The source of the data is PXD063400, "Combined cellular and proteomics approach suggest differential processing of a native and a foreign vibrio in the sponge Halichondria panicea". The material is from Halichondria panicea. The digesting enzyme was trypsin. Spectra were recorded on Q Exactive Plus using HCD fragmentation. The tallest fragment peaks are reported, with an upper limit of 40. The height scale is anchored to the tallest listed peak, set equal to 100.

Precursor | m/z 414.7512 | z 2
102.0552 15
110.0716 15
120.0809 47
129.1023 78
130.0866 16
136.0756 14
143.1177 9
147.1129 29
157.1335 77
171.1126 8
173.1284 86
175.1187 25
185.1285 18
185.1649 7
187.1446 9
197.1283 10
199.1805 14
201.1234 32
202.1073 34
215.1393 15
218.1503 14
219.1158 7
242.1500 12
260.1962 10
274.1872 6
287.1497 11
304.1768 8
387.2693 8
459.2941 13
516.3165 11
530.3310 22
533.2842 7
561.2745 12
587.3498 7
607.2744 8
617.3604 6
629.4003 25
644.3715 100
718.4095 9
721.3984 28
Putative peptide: ALGAEVIR
Confidence in the match: confident, 98%
Runners-up: none close
Formula: C36H65N11O11; Precursor error: +1.6 ppm; Matched intensity: 31%; Source protein: Cystathionine beta-synthase (A0A6C0SL54)
Labelled peaks:
644.3715 y6
157.1335 a2
175.1187 y1
185.1285 b2
102.0552 immonium E
242.1500 b3
516.3165 y4
387.2693 y3
587.3498 y5